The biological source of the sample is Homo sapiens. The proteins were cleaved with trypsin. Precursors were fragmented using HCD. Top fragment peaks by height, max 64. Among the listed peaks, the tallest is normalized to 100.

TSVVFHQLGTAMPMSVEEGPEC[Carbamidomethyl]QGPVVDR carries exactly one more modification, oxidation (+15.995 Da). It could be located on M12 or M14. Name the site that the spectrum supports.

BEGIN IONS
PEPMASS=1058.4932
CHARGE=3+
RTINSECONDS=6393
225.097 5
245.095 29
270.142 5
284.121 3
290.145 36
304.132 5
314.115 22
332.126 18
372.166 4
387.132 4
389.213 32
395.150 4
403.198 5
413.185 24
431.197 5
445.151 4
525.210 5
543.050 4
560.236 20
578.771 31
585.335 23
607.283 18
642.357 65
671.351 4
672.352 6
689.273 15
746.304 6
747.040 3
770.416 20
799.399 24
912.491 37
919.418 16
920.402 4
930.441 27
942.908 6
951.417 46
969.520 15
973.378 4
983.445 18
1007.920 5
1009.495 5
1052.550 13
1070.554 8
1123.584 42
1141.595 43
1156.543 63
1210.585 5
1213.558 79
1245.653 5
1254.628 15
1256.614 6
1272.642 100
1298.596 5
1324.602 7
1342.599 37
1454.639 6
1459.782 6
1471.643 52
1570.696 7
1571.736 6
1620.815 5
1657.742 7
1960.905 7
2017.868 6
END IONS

Modification at M14 explains y17++ at 951.417 and b12 at 1272.642; modification at M12 does not. The site is M14, that is, TSVVFHQLGTAMPM[Oxidation]SVEEGPEC[Carbamidomethyl]QGPVVDR.

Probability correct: 0.99
Marked peaks: int PM[Oxidation] = 245.095, b3-H2O = 270.142, int EGP = 284.121, y2 = 290.145, int TAM = 304.132, int PM[Oxidation]S-H2O = 314.115, int PM[Oxidation]S = 332.126, int PEC[Carbamidomethyl] = 387.132, y3 = 389.213, int PM[Oxidation]SV = 431.197, int PM[Oxidation]SVE = 560.236, y10++ = 578.771, y5 = 585.335, y11++ = 607.283, y6 = 642.357, b6 = 671.351, y7 = 770.416, b7 = 799.399, b8 = 912.491, y17-CH4SO++ = 919.418, y8 = 930.441, y17-NH3++ = 942.908, y17++ = 951.417, b9 = 969.520, b10-H2O = 1052.550, b10 = 1070.554, b11-H2O = 1123.584, b11 = 1141.595, y10 = 1156.543, y11 = 1213.558, b12-H2O = 1254.628, b12 = 1272.642, y12-H2O = 1324.602, y12 = 1342.599, y13 = 1471.643, y14 = 1570.696, y15 = 1657.742, b18 = 1960.905